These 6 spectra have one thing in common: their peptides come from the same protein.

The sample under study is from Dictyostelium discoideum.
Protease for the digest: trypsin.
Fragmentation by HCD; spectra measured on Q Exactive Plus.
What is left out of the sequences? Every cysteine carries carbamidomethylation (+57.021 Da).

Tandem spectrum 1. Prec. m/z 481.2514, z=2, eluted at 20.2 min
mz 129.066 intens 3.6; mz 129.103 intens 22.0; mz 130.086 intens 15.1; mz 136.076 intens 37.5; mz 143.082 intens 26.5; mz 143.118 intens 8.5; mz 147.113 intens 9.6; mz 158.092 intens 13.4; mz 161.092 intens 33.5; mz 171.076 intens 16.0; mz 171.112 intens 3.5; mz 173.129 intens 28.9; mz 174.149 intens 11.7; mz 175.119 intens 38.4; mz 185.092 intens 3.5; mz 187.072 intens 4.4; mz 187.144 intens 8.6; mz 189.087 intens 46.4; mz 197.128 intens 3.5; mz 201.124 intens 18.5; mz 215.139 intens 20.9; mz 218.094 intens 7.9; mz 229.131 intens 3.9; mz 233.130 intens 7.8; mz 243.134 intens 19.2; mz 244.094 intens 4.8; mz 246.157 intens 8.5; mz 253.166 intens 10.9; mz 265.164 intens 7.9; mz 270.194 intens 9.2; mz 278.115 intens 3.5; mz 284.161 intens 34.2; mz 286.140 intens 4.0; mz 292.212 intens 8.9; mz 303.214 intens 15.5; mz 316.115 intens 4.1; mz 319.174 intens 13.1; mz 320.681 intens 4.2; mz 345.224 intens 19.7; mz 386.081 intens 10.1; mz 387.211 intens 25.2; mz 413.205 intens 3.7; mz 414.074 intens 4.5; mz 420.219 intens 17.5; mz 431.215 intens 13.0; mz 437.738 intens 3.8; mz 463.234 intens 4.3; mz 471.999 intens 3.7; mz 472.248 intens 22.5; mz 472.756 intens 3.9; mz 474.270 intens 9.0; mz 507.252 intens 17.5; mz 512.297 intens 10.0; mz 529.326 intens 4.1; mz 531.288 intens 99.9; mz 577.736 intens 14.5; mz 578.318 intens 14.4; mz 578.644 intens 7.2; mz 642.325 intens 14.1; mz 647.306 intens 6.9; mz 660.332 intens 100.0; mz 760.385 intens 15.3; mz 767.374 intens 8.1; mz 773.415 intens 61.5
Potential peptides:
* STLEGEVAR (99%)
Annotated peaks: 143.118 = internal-VA-CO; 158.092 = y1-NH3; 161.092 = a2; 171.076 = b2-H2O; 171.112 = internal-VA; 175.119 = y1; 187.072 = internal-EG; 187.144 = internal-TL-CO; 189.087 = b2; 197.128 = internal-TL-H2O; 215.139 = internal-TL; 229.131 = y2-NH3; 243.134 = internal-LE; 246.157 = y2; 284.161 = b3-H2O; 286.140 = internal-GEV; 316.115 = internal-EGE; 345.224 = y3; 387.211 = y7++; 413.205 = b4-H2O; 431.215 = b4; 437.738 = y8++; 472.248 = parent-H2O++; 474.270 = y4; 531.288 = y5; 642.325 = y6-H2O; 660.332 = y6; 773.415 = y7

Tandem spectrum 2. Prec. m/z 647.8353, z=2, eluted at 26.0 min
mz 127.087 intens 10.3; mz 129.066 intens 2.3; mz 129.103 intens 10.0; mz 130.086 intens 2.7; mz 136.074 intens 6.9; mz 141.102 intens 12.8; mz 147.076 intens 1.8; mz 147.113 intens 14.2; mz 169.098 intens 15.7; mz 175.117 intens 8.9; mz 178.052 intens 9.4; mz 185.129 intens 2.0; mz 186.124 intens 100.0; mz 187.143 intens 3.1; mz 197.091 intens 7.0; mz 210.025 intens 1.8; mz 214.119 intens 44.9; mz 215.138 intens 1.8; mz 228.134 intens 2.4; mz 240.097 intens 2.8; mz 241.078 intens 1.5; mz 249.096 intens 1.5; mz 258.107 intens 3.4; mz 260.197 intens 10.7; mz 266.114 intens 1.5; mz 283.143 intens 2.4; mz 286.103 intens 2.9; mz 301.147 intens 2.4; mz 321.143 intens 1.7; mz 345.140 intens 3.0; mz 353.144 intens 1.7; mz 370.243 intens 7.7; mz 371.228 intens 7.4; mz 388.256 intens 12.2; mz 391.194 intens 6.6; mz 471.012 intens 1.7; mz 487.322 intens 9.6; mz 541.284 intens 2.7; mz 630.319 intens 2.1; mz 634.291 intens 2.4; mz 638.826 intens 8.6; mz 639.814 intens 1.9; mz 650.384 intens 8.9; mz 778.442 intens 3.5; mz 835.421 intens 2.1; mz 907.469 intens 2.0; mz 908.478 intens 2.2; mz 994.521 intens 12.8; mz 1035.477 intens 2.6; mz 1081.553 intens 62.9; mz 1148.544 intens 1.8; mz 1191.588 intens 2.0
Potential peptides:
* NVSSEQYVQIK (99%)
Annotated peaks: 129.103 = y1-H2O; 130.086 = y1-NH3; 136.074 = immonium Y; 147.113 = y1; 186.124 = a2; 197.091 = b2-NH3; 214.119 = b2; 228.134 = internal-VQ; 240.097 = internal-EQ-H2O; 258.107 = internal-EQ; 260.197 = y2; 283.143 = b3-H2O; 301.147 = b3; 345.140 = internal-SEQ; 370.243 = y3-H2O; 371.228 = y3-NH3; 388.256 = y3; 487.322 = y4; 541.284 = y9++; 638.826 = parent-H2O++; 650.384 = y5; 778.442 = y6; 994.521 = y8; 1035.477 = b9; 1081.553 = y9; 1148.544 = b10

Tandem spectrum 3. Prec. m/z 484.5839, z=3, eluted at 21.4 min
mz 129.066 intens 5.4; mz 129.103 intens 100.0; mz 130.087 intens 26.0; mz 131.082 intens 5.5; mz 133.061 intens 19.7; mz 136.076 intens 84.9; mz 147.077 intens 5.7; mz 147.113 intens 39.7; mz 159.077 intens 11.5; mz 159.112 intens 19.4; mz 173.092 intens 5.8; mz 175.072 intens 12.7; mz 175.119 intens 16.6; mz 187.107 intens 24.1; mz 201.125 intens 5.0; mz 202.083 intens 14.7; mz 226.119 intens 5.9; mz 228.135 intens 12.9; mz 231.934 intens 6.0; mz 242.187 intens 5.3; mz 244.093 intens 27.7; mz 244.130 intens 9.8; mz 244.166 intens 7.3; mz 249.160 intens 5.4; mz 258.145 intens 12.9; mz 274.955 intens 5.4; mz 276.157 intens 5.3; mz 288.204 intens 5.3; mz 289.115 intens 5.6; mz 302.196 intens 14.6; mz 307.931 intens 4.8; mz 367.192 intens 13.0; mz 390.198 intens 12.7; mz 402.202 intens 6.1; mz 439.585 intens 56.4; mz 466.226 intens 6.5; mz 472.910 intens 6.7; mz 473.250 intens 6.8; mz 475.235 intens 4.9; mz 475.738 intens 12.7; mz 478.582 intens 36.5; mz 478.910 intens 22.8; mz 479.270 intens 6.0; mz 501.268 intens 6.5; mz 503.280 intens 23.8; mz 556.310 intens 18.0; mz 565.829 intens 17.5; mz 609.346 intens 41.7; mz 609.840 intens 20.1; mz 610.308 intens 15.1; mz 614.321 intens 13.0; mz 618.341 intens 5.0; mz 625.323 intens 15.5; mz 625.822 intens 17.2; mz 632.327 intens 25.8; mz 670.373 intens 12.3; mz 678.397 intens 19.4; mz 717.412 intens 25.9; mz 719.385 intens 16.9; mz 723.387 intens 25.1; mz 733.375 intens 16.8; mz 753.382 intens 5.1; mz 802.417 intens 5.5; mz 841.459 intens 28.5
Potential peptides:
* KLQGEYTELNEK (99%)
Annotated peaks: 129.103 = y1-H2O; 130.087 = y1-NH3; 136.076 = immonium Y; 147.113 = y1; 242.187 = b2; 258.145 = y2-H2O; 276.157 = y2; 367.192 = y6++; 390.198 = y3; 402.202 = b7-NH3++; 466.226 = b8-H2O++; 475.235 = b8++; 478.582 = parent-H2O+++; 478.910 = parent-NH3+++; 503.280 = y4; 556.310 = b5; 614.321 = y5-H2O; 632.327 = y5; 733.375 = y6; 802.417 = b7-H2O

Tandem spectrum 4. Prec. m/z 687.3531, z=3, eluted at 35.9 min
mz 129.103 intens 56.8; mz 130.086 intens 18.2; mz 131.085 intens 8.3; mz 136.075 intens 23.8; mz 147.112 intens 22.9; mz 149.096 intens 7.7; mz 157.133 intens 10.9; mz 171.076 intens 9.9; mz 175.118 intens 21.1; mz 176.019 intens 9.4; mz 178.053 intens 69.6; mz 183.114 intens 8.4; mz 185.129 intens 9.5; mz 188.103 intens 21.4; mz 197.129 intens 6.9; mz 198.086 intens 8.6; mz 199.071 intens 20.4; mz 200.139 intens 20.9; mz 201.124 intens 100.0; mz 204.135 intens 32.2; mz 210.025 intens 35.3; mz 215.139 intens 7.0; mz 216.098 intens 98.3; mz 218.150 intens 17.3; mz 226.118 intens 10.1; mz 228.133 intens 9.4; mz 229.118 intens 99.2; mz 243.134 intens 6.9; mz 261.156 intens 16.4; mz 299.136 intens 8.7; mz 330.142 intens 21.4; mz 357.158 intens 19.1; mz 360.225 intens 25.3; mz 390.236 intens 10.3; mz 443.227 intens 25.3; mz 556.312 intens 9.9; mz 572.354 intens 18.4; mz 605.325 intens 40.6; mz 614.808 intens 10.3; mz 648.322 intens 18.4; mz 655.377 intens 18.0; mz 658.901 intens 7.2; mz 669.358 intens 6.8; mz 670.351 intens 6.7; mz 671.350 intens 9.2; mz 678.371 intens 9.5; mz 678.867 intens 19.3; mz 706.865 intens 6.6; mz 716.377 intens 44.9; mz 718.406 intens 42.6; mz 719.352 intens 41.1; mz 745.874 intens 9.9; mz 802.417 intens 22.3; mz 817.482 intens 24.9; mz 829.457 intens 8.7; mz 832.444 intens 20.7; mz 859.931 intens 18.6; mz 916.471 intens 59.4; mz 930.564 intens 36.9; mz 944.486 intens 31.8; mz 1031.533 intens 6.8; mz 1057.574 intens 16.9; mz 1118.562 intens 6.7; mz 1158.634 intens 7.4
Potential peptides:
* VELDLEDKSAQLAEETAAK (99%)
Annotated peaks: 129.103 = y1-H2O; 130.086 = y1-NH3; 147.112 = y1; 200.139 = y2-H2O; 201.124 = a2; 218.150 = y2; 229.118 = b2; 390.236 = y4; 614.808 = b11++; 648.322 = y6; 671.350 = b12++; 706.865 = b13++; 719.352 = y7; 745.874 = y14++; 802.417 = y15++; 832.444 = y8; 859.931 = y16++; 916.471 = y17++; 1031.533 = y10; 1118.562 = y11
Probable second peptide in the scan: NTNILVLGSTGVGK (2+, m/z 686.89): 204.135 = y2; 216.098 = b2; 330.142 = b3; 360.225 = y4; 443.227 = b4; 556.312 = b5; 605.325 = y7; 655.377 = b6; 718.406 = y8; 817.482 = y9; 930.564 = y10

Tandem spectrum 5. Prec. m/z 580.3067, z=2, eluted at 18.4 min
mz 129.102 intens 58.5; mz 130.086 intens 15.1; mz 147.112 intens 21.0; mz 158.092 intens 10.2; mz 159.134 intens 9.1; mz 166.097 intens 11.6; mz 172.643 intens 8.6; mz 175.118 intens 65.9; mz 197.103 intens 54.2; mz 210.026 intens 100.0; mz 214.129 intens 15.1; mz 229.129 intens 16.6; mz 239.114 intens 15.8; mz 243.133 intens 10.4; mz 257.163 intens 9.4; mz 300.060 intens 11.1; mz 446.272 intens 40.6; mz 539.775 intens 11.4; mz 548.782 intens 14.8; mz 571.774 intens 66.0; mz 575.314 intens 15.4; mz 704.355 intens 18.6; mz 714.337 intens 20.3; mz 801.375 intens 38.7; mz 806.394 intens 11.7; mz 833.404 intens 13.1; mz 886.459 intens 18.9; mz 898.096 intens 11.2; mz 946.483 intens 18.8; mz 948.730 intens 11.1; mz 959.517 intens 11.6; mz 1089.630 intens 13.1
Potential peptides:
* GRLEEESIAR (99%)
Annotated peaks: 158.092 = y1-NH3; 175.118 = y1; 197.103 = b2-NH3; 214.129 = b2; 229.129 = y2-NH3; 243.133 = internal-LE; 446.272 = y4; 575.314 = y5; 704.355 = y6; 714.337 = b6; 801.375 = b7; 833.404 = y7; 946.483 = y8

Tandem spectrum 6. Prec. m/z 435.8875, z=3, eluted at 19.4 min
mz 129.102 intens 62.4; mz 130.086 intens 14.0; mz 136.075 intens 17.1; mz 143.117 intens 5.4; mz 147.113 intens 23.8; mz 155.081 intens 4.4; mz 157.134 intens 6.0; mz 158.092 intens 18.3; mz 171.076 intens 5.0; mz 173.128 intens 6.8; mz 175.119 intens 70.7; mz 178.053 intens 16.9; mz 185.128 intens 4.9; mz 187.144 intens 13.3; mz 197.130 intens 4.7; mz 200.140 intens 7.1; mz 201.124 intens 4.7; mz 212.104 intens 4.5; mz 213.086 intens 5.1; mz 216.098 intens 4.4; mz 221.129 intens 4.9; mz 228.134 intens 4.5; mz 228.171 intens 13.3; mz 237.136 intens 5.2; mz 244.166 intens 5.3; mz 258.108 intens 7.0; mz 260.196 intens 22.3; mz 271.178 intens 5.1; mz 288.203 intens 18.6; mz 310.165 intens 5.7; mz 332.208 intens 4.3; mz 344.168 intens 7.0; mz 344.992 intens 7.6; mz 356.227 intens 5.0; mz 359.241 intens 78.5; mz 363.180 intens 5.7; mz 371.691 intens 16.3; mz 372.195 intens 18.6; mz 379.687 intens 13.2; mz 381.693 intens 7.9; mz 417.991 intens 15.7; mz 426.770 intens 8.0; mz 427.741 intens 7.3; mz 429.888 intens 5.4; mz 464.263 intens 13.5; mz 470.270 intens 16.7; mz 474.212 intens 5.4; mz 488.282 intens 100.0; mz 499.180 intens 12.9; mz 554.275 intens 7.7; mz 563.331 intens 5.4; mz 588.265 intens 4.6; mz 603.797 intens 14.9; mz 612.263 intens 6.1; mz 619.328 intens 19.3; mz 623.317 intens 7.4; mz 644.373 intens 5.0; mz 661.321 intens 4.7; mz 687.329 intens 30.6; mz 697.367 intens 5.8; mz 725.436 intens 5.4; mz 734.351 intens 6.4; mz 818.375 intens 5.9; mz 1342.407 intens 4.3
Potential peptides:
* VKQESDMEALR (99%)
Annotated peaks: 157.134 = internal-AL-CO; 158.092 = y1-NH3; 175.119 = y1; 185.128 = internal-AL; 228.171 = b2; 258.108 = internal-QE; 271.178 = y2-NH3; 288.203 = y2; 310.165 = y5++; 344.168 = b6++; 356.227 = b3; 359.241 = y3; 429.888 = parent-H2O+++; 470.270 = y4-H2O; 474.212 = b8++; 488.282 = y4; 603.797 = y10++; 619.328 = y5; 687.329 = b6; 734.351 = y6; 818.375 = b7

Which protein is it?
Myosin-2 heavy chain (mhcA, P08799).